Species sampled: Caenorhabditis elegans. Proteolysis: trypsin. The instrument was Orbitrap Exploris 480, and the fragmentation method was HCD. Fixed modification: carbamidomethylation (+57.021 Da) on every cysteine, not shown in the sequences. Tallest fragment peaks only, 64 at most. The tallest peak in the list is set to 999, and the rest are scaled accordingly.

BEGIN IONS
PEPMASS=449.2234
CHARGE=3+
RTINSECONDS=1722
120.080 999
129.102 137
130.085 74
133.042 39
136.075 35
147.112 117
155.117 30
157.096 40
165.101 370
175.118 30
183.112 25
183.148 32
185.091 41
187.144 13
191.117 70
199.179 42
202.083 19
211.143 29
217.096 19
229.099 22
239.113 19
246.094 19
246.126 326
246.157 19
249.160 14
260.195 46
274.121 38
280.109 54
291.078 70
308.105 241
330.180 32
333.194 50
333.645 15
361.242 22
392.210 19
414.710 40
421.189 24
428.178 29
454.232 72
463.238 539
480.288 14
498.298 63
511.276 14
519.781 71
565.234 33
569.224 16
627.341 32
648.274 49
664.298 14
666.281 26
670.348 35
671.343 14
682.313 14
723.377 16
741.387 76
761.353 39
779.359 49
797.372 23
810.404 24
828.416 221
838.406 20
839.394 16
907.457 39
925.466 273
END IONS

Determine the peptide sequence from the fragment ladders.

In neutral form, the 3+ precursor at m/z 449.2234 has a mass of 1344.648 Da.

We read the y series from the C-terminus, starting from water plus a proton (19.018):
y1 147.112: +128.094 = K
y2 260.195: +113.083 = L/I
y3 361.242: +101.047 = T
y4 498.298: +137.056 = H
y5 627.341: +129.043 = E
y6 741.387: +114.046 = N
y7 828.416: +87.029 = S
y8 925.466: +97.050 = P
From the last y ion to the whole peptide (MH+): 420.19 = an open gap

From the N-terminus, the b series, with one proton (1.007) as its origin:
b2 308.105: +307.098 = perhaps C(+57.02) + F (order unknown)
b3 421.189: +113.084 = L/I

Reading, N- to C-terminus: [307.098]LPSNEHTLK (unresolved stretches are given as masses). I and L are not distinguished.

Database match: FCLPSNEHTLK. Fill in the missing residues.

Gap 307.098 -> FC[+57.0215] (307.099)
The peptide's calculated mass is 1344.650 Da.

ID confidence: very high, 99%
Peak annotations: 147.112 is y1; 260.195 is y2; 361.242 is y3; 498.298 is y4; 627.341 is y5; 741.387 is y6; 828.416 is y7; 414.710 is y7(2+); 925.466 is y8; 463.238 is y8(2+); 519.781 is y9(2+); 308.105 is b2; 421.189 is b3; 129.102 is y1-H2O; 130.085 is y1-NH3; 480.288 is y4-H2O; 723.377 is y6-H2O; 810.404 is y7-H2O; 907.457 is y8-H2O; 454.232 is y8-H2O(2+); 280.109 is a2; 157.096 is PS-CO internal; 183.148 is LP-CO internal; 185.091 is PS internal; 202.083 is SN internal; 211.143 is LP internal; 239.113 is HT internal; 246.126 is CL-CO internal; 274.121 is CL internal; 428.178 is PSNE internal; 565.234 is PSNEH internal; 666.281 is PSNEHT internal; 120.080 is F immonium; 133.042 is C(cam) immonium